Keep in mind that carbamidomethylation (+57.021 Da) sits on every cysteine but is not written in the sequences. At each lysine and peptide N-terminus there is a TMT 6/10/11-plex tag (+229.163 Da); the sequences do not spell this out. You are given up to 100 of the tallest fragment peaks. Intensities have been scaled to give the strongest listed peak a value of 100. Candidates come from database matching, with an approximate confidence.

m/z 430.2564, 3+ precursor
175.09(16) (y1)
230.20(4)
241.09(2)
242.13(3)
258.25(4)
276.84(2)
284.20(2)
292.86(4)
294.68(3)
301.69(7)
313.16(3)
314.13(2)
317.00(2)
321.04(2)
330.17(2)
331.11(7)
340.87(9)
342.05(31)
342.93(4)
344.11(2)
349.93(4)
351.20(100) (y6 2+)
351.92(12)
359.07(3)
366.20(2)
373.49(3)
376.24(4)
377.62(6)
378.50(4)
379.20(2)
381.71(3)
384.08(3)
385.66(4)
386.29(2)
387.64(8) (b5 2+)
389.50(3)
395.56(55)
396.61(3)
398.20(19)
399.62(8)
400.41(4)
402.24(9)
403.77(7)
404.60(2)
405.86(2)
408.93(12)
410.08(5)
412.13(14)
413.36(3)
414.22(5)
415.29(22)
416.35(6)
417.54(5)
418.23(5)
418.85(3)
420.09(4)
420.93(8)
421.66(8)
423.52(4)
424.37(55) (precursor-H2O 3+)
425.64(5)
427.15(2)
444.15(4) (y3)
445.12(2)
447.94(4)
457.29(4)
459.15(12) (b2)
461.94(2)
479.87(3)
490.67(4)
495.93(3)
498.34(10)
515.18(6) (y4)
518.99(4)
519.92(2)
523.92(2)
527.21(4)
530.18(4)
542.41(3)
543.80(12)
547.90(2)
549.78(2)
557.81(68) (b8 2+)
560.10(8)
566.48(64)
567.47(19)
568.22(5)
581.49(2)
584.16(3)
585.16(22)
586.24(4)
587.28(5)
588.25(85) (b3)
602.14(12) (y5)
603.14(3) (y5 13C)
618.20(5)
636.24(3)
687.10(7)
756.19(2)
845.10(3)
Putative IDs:
#1 TQEVSALRR | 99%
Error: +0.9 ppm
Intensity explained: 38%
Bonds covered: 6 of 8
Taxon: Mus musculus
Measured neutral mass: 1287.747 Da

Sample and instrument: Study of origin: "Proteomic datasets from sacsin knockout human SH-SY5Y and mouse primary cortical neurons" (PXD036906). In terms of species, the sample is from Mus musculus. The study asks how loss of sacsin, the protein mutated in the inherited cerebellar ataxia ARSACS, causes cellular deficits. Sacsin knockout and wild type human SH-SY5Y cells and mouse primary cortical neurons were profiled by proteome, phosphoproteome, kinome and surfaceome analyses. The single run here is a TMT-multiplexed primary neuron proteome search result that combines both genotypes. Cleaved with trypsin. Tandem mass spectra were obtained by CID. Low-resolution MS/MS; allow 0.5 m/z on fragment masses.